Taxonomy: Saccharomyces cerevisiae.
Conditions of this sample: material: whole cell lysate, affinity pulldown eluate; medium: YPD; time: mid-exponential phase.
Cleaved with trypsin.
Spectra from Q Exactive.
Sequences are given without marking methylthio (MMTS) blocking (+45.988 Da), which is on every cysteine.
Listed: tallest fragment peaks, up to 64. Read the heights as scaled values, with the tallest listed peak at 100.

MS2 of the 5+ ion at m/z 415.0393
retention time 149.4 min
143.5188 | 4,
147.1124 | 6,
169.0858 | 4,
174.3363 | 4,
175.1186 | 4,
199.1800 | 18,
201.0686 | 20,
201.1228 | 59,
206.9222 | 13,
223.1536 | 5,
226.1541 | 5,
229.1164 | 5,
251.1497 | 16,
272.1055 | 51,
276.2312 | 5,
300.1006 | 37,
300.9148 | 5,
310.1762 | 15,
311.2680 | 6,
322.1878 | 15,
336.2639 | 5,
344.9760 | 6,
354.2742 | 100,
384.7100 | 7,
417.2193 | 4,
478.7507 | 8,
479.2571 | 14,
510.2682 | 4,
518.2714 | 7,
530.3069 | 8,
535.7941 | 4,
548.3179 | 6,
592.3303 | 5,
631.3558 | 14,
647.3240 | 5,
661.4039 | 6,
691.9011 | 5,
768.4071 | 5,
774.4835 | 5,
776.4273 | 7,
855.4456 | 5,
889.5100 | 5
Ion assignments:
147.1124  y1
310.1762  y2
518.2714  y4
631.3558  y5
768.4071  y6
384.7100  y6++
855.4456  y7
478.7507  y8++
229.1164  b2
479.2571  b4
776.4273  b7
889.5100  b8
201.1228  a2
322.1878  internal HLA
Proposed peptide: DLIHPSILLLTSHLAHYK (confidence 0.99)
Mods: none; Monoisotopic mass: 2070.1626 Da; Intensity explained: 32%; Bonds covered: 11 of 17; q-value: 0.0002; Protein's organism: Saccharomyces cerevisiae; Neutral mass: 2070.160 Da; Order taken from the database: D1-L2, I3-H4, P5-I7, A15-H16